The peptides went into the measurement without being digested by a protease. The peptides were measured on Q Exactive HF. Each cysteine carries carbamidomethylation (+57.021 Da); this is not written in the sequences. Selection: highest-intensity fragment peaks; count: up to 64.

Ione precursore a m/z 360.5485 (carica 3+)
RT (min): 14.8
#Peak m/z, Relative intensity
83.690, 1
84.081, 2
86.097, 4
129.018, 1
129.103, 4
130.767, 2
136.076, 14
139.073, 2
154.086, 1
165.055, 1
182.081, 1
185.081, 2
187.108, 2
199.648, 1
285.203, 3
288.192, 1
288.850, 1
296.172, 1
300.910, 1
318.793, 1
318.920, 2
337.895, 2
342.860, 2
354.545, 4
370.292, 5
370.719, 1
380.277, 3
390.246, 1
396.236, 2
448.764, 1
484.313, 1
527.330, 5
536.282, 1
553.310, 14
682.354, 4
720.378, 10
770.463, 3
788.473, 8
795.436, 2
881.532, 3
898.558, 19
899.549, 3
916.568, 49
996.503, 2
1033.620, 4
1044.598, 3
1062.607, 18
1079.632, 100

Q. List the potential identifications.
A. RKLESRKY
Conf.: 0.99
Alternative assignments: none

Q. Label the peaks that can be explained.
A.
K-NH3 immonium 84.081
L/I immonium 86.097
Y immonium 136.076
y1 182.081
b3^2 199.648
b2 285.203
p-H2O^3 354.545
a3 370.292
b3-H2O 380.277
b4 527.330
y4-NH3 536.282
y4 553.310
y5 682.354
b6 770.463
y6 795.436
b7-NH3 881.532
b7 898.558
p 1079.632

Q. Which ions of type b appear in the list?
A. b2, b3, b4, b6 and b7.

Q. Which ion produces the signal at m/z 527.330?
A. You are looking at b4 at m/z 527.330, which corresponds to the first 4 residues (RKLE), charge 1+.

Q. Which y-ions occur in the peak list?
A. y1, y4, y5 and y6.

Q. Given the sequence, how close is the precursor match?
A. Theory gives m/z 360.5489; the error is then -1.0 ppm.